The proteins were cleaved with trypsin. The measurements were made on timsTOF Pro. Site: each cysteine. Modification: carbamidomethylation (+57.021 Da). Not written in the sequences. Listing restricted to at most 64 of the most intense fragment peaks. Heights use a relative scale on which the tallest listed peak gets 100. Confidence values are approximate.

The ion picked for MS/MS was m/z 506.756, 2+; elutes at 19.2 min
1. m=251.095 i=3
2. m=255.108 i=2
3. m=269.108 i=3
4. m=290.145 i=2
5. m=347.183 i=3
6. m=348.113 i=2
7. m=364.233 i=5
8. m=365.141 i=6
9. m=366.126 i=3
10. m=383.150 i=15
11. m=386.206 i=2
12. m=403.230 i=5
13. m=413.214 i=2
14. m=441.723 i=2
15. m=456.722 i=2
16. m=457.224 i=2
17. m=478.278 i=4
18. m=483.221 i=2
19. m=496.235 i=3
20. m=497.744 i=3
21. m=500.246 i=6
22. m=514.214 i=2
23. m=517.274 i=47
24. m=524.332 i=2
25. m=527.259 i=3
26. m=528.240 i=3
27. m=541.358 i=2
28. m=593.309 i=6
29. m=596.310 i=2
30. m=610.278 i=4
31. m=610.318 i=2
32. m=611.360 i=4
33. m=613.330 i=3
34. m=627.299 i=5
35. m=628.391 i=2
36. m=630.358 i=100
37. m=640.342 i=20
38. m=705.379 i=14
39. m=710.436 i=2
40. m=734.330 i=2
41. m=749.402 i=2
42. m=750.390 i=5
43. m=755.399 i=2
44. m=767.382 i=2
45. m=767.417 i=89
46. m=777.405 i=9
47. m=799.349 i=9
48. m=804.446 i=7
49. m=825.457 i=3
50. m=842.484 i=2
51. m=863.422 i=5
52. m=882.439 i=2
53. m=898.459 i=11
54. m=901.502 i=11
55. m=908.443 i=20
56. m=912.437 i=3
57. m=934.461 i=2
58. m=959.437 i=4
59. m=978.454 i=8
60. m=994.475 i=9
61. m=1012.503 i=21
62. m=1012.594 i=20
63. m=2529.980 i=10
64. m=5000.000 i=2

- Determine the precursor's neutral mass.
  M = (m/z − 1.00728) × 2 = 1011.497 Da.

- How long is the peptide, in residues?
  Its length is 8 residues.

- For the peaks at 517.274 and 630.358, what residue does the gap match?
  Taking the difference yields 113.084, in agreement with leucine or isoleucine (L/I), residue mass 113.084.

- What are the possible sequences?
  NMHLNLDR
Confidence in the match: near certain

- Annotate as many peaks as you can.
  290.15 = y2, 403.23 = y3, 517.27 = y4, 630.36 = y5, 767.42 = y6, 898.46 = y7, 383.15 = b3, 496.24 = b4, 610.28 = b5, 386.21 = y3-NH3, 500.25 = y4-NH3, 613.33 = y5-NH3, 749.40 = y6-H2O, 750.39 = y6-NH3, 365.14 = b3-H2O, 366.13 = b3-NH3, 497.74 = parent-H2O++, 1012.50 = parent, 269.11 = int MH, 478.28 = int HLNL

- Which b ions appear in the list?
  b3, b4 and b5.